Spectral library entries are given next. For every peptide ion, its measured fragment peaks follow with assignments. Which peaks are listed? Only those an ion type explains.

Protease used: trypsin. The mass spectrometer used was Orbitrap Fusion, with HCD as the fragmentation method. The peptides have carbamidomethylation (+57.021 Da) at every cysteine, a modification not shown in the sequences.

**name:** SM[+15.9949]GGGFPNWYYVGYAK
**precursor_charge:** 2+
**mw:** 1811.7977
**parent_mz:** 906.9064
* 147.112 [70%] y1
* 159.092 [24%] W immonium
* 171.076 [27%] b2-CH4SO
* 200.139 [22%] y2-H2O
* 201.123 [21%] y2-NH3
* 218.150 [36%] y2
* 235.074 [44%] b2
* 292.096 [13%] b3
* 388.127 [17%] b5-H2O
* 398.181 [25%] int PNW
* 406.138 [12%] b5
* 438.234 [79%] y4
* 489.209 [29%] b6-CH4SO
* 525.213 [26%] a6
* 535.196 [25%] b6-H2O
* 537.302 [49%] y5
* 553.206 [13%] b6
* 561.245 [15%] int PNWY
* 700.366 [54%] y6
* 724.310 [18%] int PNWYY
* 863.429 [34%] y7
* 1049.515 [26%] y8
* 1163.554 [27%] y9
* 1260.603 [100%] y10
* 1578.739 [23%] y14
Estimated confidence: 0.99

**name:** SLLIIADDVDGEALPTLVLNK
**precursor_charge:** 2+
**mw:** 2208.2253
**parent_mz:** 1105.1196
* 173.128 [20%] a2
* 199.180 [13%] int LL-CO
* 201.123 [30%] b2
* 227.175 [7%] int LL
* 261.155 [11%] y2
* 296.197 [9%] b3-H2O
* 312.191 [13%] int LPT
* 314.207 [100%] b3
* 373.136 [4%] int DGEA
* 374.239 [31%] y3
* 399.296 [12%] a4
* 409.280 [11%] b4-H2O
* 411.260 [9%] int PTLV
* 427.290 [52%] b4
* 473.307 [15%] y4
* 512.379 [5%] a5
* 522.363 [6%] b5-H2O
* 524.344 [9%] int PTLVL
* 540.372 [8%] b5
* 586.391 [7%] y5
* 611.408 [6%] b6
* 784.492 [74%] y7
* 897.572 [8%] y8
* 968.616 [8%] y9
* 1154.679 [11%] y11
* 1269.693 [10%] y12
* 1669.849 [6%] y16
* 1670.858 [9%] y16 iso1
Estimated confidence: 0.99